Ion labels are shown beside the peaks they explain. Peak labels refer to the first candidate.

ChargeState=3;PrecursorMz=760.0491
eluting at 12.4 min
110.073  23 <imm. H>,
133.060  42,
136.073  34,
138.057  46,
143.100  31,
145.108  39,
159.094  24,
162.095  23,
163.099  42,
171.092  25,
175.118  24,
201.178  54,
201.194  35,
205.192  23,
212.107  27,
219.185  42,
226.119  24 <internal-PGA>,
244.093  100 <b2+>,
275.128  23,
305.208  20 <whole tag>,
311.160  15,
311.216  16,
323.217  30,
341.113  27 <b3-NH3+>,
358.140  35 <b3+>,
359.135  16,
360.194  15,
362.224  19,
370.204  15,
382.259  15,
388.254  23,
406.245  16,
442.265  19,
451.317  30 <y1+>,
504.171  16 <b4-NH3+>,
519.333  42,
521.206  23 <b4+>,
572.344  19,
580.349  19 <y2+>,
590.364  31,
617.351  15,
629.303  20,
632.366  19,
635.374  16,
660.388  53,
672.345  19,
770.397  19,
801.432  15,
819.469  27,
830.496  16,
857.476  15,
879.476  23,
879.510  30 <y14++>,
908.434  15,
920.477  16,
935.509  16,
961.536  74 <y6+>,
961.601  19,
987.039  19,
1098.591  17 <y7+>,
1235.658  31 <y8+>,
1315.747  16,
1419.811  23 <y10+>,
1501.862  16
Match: DQNYPGAIAIHHPNVAEK[iTRAQ8plex]
Confidence: almost certain
Mods: an iTRAQ 8-plex tag on K18
Chemical formula: C94[13C]7H156N29[15N]O30
Precursor mass error: -24.3 ppm
Share of listed intensity explained: 29%
Protein match: Protease 1 (P15636)
Neutral mass: 2277.125 Da
Order not shown by the fragments: D1-Q2, P5-I8, A9-I10, P13-A16

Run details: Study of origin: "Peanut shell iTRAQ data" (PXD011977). The sample under study is from Arachis hypogaea. Sample details: run type: fraction series; material: shell; extract: high-pH reversed-phase peptide fraction; itraq channels: mixed treatment conditions. Enzyme used for proteolysis: trypsin. Spectra were acquired on TripleTOF 5600.